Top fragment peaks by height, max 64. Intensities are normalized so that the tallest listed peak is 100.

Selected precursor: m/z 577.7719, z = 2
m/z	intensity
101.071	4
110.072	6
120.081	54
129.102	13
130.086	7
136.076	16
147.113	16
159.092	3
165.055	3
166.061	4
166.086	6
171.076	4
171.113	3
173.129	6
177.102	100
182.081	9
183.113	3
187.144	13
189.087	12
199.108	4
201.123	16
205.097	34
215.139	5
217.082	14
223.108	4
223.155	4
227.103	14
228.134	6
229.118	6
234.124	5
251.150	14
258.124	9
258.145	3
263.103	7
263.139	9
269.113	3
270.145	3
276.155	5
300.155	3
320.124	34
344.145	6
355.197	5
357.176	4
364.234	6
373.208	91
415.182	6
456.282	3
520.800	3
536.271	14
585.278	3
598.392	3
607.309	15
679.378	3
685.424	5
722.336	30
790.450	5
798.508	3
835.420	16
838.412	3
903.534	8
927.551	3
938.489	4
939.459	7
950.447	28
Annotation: {"147.113": "y1 +K", "276.155": "y2 +E", "373.208": "y3 +P", "536.271": "y4 +Y", "607.309": "y5 +A", "722.336": "y6 +D", "835.420": "y7 +L", "950.447": "y8 +D", "205.097": "b2 +GF", "320.124": "b3 +D", "129.102": "y1-H2O", "130.086": "y1-NH3", "258.145": "y2-H2O", "355.197": "y3-H2O", "177.102": "a2", "199.108": "int. PE-CO", "201.123": "int. DL-CO", "227.103": "int. PE", "229.118": "int. DL", "263.103": "int. FD", "300.155": "int. LDA", "344.145": "int. DLD", "415.182": "int. DLDA", "120.081": "F immonium", "136.076": "Y immonium"}
Matches:
1. GFDLDAYPEK - very high, 99%
Chemical formula: C53H75N11O18
Calculated monoisotopic mass: 1153.5292 Da
Precursor mass error: +0.1 ppm
Intensity explained: 71%
Peptide ends: one end was not made by the enzyme

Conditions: Organism(s): Legionella pneumophila. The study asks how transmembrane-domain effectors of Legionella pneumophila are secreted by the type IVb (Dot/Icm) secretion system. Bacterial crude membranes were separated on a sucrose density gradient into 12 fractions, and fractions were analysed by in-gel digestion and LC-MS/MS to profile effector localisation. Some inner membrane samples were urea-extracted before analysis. Protease used: trypsin. For these measurements the instrument was Q Exactive and fragmentation was done by HCD.